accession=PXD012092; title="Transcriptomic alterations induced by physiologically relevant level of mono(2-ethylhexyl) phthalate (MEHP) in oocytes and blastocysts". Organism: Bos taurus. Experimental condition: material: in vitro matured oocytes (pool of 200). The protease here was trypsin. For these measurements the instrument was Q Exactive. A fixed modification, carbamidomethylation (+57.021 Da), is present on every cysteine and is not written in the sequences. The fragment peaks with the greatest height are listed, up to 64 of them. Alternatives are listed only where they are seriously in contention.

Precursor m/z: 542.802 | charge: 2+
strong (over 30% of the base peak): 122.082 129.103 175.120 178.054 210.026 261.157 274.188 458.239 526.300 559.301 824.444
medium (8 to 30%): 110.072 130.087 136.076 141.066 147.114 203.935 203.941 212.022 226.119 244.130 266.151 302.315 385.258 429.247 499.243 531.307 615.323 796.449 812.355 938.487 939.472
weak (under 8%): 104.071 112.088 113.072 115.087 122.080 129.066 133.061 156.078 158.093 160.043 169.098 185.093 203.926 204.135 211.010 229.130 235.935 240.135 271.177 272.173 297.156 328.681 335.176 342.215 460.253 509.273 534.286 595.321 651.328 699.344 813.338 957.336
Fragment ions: b5 at 559.30 | y1-H2O at 129.10 | y5 at 526.30 | y2 at 261.16 | b8 at 824.44 | y1 at 147.11 | b9 at 938.49 | a5 at 531.31 | a8 at 796.45 | y1-NH3 at 130.09 | y2-NH3 at 244.13 | y4 at 429.25 | int PAP at 266.15 | y5-NH3 at 509.27 | parent-NH3++ at 534.29 | b6++ at 328.68 | immonium R-NH3 at 112.09
Peptide matches:
#1 RFSPAPPANK: probable
PTMs: none; Backbone bonds with an ion: 4 of 9; From protein: Pseudouridine 5'-phosphatase (PUDP, A0AAA9TKF0); Protein positions: 275-284; Organism: Bos taurus; Order not shown by the fragments: R1-A5, P7-A8